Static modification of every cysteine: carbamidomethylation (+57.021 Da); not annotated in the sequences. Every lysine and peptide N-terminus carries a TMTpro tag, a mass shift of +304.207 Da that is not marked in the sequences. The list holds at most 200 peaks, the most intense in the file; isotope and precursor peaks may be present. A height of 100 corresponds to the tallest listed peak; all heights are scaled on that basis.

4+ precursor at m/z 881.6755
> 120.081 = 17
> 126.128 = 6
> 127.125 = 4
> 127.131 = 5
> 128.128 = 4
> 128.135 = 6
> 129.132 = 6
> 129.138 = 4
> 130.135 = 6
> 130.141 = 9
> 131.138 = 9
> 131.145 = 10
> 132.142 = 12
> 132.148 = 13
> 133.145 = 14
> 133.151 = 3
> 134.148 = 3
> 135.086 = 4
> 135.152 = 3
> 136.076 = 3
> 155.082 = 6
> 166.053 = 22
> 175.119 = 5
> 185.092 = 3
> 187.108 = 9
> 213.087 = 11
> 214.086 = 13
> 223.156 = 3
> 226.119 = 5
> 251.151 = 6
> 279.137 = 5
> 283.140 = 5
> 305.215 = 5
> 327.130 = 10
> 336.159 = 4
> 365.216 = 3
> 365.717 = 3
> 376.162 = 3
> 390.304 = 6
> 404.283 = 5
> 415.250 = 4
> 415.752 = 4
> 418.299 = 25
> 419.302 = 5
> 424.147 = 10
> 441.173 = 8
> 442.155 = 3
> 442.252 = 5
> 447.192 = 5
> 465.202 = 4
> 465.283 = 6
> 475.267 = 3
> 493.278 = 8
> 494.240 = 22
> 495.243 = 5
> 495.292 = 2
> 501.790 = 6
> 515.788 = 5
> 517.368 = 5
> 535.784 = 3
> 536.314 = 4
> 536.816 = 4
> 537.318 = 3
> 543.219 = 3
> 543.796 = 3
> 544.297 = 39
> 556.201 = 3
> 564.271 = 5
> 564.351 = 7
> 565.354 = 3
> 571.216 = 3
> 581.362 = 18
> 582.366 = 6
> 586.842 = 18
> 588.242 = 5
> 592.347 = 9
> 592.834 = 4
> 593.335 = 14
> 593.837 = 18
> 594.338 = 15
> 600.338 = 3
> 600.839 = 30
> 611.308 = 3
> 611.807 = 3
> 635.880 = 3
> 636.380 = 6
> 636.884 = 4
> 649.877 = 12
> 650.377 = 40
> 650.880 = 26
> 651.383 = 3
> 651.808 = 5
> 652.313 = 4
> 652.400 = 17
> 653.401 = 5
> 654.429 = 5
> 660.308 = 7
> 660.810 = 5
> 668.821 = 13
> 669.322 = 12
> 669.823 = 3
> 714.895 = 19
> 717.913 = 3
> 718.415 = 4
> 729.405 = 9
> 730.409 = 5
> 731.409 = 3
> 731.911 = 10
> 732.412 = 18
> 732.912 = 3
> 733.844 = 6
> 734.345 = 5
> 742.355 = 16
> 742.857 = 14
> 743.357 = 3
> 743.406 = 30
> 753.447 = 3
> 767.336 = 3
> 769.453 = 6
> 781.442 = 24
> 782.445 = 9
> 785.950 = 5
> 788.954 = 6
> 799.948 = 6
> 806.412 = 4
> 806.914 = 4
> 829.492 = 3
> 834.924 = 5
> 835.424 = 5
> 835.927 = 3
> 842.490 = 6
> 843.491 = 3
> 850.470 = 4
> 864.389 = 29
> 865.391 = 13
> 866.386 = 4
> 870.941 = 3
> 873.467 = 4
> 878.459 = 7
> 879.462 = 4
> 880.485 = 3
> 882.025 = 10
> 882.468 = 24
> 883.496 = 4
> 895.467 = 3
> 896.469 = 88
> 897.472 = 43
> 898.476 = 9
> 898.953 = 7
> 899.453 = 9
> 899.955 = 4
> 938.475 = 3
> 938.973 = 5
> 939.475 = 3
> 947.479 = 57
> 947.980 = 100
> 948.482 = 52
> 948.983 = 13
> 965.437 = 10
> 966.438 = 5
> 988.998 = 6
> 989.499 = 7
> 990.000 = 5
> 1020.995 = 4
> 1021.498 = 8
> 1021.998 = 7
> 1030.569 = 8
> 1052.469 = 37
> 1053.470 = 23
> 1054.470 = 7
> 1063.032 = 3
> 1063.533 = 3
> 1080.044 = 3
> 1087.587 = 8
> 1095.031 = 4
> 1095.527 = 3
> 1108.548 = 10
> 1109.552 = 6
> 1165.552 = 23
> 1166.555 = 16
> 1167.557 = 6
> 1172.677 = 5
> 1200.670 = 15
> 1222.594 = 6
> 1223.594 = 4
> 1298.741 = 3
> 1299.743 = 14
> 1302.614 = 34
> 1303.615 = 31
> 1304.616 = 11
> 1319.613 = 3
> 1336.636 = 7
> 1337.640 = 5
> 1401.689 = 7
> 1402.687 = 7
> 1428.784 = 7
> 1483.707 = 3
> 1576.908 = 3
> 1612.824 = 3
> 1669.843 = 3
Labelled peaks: y1 at 175.12; y4 at 494.24; y7 at 767.34; y8 at 864.39; y9 at 965.44; y10 at 1052.47; y11 at 1165.55; y12 at 1302.61; y12++ at 651.81; y13 at 1401.69; y15++ at 806.41; y16++ at 834.92; y18++ at 898.95; y19++ at 947.48; y20++ at 1021.00; b1 at 418.30; b2 at 581.36; b3 at 652.40; b4 at 781.44; b5 at 896.47; b7 at 1108.55; b8 at 1222.59; b9 at 1336.64; b10 at 1483.71; y19-H2O++ at 938.48; y19-NH3++ at 938.97; y20-CH4SO++ at 989.00; b5-H2O at 878.46; b9-NH3 at 1319.61; a1 at 390.30; a4 at 753.45; internal PGA at 226.12; internal PGAG at 283.14; internal PDN at 327.13; internal NNF at 376.16; internal PDNN at 441.17; internal DPDN at 442.16; internal PGAGPL at 493.28; internal PDNNF at 588.24; immonium F at 120.08; immonium Y at 136.08; whole tag at 305.22; reporter at 126.13; reporter at 127.13; reporter at 127.13; reporter at 128.13; reporter at 128.14; reporter at 129.13; reporter at 129.14; reporter at 130.14; reporter at 130.14; reporter at 131.14; reporter at 131.15; reporter at 132.14; reporter at 132.15; reporter at 133.15; reporter at 133.15; reporter at 134.15; reporter at 135.15; b1 isotope at 419.30; y4 isotope at 495.24; b2 isotope at 582.37; y12++ isotope at 652.31; b3 isotope at 653.40; b4 isotope at 782.45; y15++ isotope at 806.91; y16++ isotope at 835.42; y16++ 2nd isotope at 835.93; y8 isotope at 865.39; b5-H2O isotope at 879.46; b5 isotope at 897.47; b5 2nd isotope at 898.48; y18++ isotope at 899.45; y18++ 2nd isotope at 899.96; y19-NH3++ isotope at 939.48; y19++ isotope at 947.98; y19++ 2nd isotope at 948.48; y19++ 3rd isotope at 948.98; y9 isotope at 966.44; y20-CH4SO++ isotope at 989.50; y20-CH4SO++ 2nd isotope at 990.00; y20++ isotope at 1021.50; y20++ 2nd isotope at 1022.00; y10 isotope at 1053.47; y10 2nd isotope at 1054.47; b7 isotope at 1109.55; y11 isotope at 1166.56; y11 2nd isotope at 1167.56; b8 isotope at 1223.59; y12 isotope at 1303.62; y12 2nd isotope at 1304.62; b9 isotope at 1337.64; y13 isotope at 1402.69
ID: IYAEDPDNNFM(ox)PGAGPLVHLSTPSADMSTR - 0.99
Modifications: oxidation on M11
Elemental formula: C146[13C]7H236N38[15N]2O51S2
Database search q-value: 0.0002
Protein's organism: Mus musculus
Observed mass: 3522.673 Da

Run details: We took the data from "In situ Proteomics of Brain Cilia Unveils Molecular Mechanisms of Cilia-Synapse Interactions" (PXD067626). Sample from Mus musculus. Experimental condition: extract: streptavidin-enriched biotinylated proteins; fraction: fraction 6. The peptides come from proteins digested with trypsin. The data were collected using HCD fragmentation.